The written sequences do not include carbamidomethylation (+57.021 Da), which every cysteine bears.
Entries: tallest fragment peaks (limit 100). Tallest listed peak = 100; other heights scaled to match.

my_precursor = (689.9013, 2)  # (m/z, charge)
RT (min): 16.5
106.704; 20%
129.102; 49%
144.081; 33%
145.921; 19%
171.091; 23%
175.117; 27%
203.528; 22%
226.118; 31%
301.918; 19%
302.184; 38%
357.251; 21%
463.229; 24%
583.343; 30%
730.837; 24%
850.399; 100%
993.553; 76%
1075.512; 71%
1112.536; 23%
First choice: KKEPEIAPEPIK (confidence 0.90)
Formula: C63H107N15O19
Monoisotopic mass: 1377.7868 Da
Share of listed intensity explained: 27%
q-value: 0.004
Observed mass: 1377.788 Da
Order not fixed by the main ion series: K1-E3, P4-A7, P8-E9, P10-K12
Fragment matches: y3 = 357.251; y5 = 583.343; y9 = 993.553; y1-H2O = 129.102

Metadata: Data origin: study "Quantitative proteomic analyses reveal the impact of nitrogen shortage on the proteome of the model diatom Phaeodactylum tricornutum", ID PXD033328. The origin of the sample is Phaeodactylum tricornutum. The sample: strain: Pt1 CCMP2561; material: cells; time: 7 days. The peptides come from proteins digested with trypsin. For these measurements the instrument was Q Exactive HF and fragmentation was done by HCD.